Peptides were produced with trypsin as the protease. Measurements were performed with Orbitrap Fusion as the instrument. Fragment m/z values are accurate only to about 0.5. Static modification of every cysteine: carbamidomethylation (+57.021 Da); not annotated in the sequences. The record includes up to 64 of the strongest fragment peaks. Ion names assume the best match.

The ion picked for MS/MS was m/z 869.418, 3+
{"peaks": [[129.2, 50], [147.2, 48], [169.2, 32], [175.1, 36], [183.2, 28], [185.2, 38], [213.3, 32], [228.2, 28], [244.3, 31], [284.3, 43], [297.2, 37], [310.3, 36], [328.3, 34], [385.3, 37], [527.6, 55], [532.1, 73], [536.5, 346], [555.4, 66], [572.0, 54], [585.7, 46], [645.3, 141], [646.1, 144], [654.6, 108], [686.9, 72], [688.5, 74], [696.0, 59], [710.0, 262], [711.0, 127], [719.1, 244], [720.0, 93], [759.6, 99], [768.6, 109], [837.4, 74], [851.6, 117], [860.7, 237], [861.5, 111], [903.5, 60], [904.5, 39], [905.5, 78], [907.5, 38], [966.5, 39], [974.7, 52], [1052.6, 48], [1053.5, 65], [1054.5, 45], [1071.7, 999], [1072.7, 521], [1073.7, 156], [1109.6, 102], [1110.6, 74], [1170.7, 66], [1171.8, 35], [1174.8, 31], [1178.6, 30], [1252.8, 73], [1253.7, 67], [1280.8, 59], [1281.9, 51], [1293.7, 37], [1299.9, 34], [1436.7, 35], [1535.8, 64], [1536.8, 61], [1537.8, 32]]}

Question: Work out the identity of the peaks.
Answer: 147.2 y1, 688.5 y6, 903.5 y8, 1071.7 y10, 536.5 y10(2+), 1170.7 y11, 1299.9 y12, 851.6 y16(2+), 905.5 b8, 1052.6 b9, 1109.6 b10, 654.6 b12(2+), 1436.7 b13, 719.1 b13(2+), 1535.8 b14, 768.6 b14(2+), 129.2 y1-H2O, 645.3 b12-H2O(2+), 710.0 b13-H2O(2+), 759.6 b14-H2O(2+), 907.5 b17-H2O(2+), 904.5 y8 13C, 1072.7 y10 13C, 1110.6 b10 13C, 1171.8 y11 13C, 1536.8 b14 13C

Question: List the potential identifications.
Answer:
1) FSLSHSVM(ox)M(ox)GPTEVPAQSPETTIK [99%]